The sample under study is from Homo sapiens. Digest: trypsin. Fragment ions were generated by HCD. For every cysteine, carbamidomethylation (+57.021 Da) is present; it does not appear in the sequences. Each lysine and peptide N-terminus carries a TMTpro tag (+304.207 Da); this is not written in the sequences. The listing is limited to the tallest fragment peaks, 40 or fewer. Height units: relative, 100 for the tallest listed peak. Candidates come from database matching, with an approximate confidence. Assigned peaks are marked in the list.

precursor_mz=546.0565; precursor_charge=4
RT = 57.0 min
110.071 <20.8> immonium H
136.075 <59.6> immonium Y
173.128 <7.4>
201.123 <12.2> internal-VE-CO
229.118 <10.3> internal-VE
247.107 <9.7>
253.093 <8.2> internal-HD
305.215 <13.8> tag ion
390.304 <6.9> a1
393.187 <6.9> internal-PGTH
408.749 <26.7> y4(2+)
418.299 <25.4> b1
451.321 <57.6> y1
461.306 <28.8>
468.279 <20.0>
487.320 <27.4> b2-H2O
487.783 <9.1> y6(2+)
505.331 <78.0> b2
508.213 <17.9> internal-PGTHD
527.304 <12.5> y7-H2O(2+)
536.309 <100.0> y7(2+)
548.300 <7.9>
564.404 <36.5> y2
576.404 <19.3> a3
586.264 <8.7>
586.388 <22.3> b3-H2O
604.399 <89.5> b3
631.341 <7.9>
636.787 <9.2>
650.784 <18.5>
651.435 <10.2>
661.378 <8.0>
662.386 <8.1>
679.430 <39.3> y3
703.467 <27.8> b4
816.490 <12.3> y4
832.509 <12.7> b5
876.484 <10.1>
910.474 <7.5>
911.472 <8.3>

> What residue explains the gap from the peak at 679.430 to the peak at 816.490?
A residue mass of 137.059, that of histidine (H), matches the observed gap of 137.060.

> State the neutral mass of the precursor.
Multiplying (m/z − 1.00728) by 4 gives a neutral mass of 2180.197 Da.

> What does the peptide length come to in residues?
14 amino acid residues.

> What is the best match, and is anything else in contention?
LSVVEYDPGTHDLK
Confidence: confident, 99%

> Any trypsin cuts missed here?
None present.

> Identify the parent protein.
Cleavage and polyadenylation specificity factor subunit 1 (CPSF1, Q10570), residues 103 to 116.

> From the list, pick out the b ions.
b1, b2, b3, b4 and b5.